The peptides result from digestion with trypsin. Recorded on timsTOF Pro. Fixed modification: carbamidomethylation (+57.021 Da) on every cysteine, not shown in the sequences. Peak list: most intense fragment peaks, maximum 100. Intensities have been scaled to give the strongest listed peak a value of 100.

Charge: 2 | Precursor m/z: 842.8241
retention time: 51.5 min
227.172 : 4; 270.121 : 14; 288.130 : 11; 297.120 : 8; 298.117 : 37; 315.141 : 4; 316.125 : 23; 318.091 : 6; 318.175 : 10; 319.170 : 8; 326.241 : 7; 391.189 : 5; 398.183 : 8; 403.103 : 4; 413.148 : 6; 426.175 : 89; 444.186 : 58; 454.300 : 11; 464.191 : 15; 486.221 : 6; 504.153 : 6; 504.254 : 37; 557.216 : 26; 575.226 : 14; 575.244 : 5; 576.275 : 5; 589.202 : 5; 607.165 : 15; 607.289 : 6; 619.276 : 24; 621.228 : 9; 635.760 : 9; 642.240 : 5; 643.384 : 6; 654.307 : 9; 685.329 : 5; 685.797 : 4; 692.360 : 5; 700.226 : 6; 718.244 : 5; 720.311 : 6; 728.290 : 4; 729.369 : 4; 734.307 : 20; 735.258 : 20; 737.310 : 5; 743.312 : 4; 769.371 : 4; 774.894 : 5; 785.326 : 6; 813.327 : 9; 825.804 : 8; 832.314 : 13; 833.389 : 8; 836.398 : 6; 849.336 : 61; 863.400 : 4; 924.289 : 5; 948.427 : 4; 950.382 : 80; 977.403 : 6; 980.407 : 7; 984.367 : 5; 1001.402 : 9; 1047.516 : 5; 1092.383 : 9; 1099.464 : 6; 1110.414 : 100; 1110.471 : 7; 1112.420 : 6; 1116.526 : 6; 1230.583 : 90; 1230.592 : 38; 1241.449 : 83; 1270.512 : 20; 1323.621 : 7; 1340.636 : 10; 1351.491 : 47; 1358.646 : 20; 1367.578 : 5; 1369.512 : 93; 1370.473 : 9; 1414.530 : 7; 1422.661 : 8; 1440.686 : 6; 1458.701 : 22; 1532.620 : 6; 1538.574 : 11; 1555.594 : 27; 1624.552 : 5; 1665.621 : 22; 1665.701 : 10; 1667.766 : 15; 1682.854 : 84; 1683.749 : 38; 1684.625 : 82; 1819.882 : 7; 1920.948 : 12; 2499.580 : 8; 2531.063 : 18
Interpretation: EWQMCTDDDWGNK
Confidence: 99%
Other candidates: -
Modifications: only the fixed ones | Theoretical neutral mass: 1683.6294 Da | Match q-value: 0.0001 | Order not fixed by the main ion series: G11-K13
Assigned peaks: 288.130 a2, 298.117 b2-H2O, 315.141 int. WQ, 316.125 b2, 318.175 y3, 426.175 b3-H2O, 444.186 b3, 504.254 y4, 557.216 b4-H2O, 575.226 b4, 619.276 y5, 621.228 y10++, 734.307 y6, 735.258 b5, 832.314 y7-NH3, 849.336 y7, 950.382 y8, 1110.414 y9, 1241.449 y10, 1351.491 y11-H2O, 1369.512 y11, 1538.574 y12-NH3, 1555.594 y12, 1684.625 precursor
Further peaks fit a co-eluting peptide: LIVQPSGCGEQNIIR, charge 2, m/z 842.44; its peaks: 326.241 b3, 454.300 b4, 643.384 y5, 1230.583 y11, 1358.646 y12